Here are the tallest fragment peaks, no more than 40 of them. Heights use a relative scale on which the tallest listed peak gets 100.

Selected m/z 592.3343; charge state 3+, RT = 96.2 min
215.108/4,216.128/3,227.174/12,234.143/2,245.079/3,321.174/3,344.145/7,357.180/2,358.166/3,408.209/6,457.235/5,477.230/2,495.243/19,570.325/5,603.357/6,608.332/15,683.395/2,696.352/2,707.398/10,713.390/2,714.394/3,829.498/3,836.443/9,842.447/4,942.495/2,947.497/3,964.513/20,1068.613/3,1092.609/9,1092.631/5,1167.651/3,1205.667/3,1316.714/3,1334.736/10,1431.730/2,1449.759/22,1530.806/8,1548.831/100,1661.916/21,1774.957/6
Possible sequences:
1. IIVDELKQEVISSSSK	99%
PTMs: none | Formula: C77H135N19O28 | Calculated mass: 1773.9724 Da | Share of listed intensity explained: 89% | Bonds covered: 14 of 15 | Residues whose order the peaks leave open: S15-K16
Fragment ions:
227.174  b2
234.143  y2
245.079  int. DE
321.174  y3
344.145  int. VDE
357.180  int. QEV
358.166  int. DEL
408.209  y4
457.235  int. IVDE
477.230  y5-H2O
495.243  y5
570.325  b5
603.357  y11^2+
608.332  y6
683.395  b6
707.398  y7
836.443  y8
964.513  y9
1068.613  b9
1092.609  y10
1167.651  b10
1205.667  y11
1316.714  y12-H2O
1334.736  y12
1431.730  y13-H2O
1449.759  y13
1530.806  y14-H2O
1548.831  y14
1661.916  y15

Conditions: The sample material stems from Xenopus laevis. The study asks which chromatin-bound and nuclear proteins interact with Polo-like kinase 1 during unperturbed DNA replication in Xenopus egg extracts. Sperm nuclei replicated in extract for 15 or 60 minutes were cross-linked, their chromatin was sheared, and it was immunoprecipitated with anti-Plk1 or pre-immune control serum before shotgun proteomics. Recorded for this sample: material: chromatin immunoprecipitate from sperm nuclei replicated in egg extract; extract: formaldehyde cross-linked chromatin immunoprecipitation, in-gel tryptic digest. Enzyme: trypsin. Instrument = TripleTOF 4600.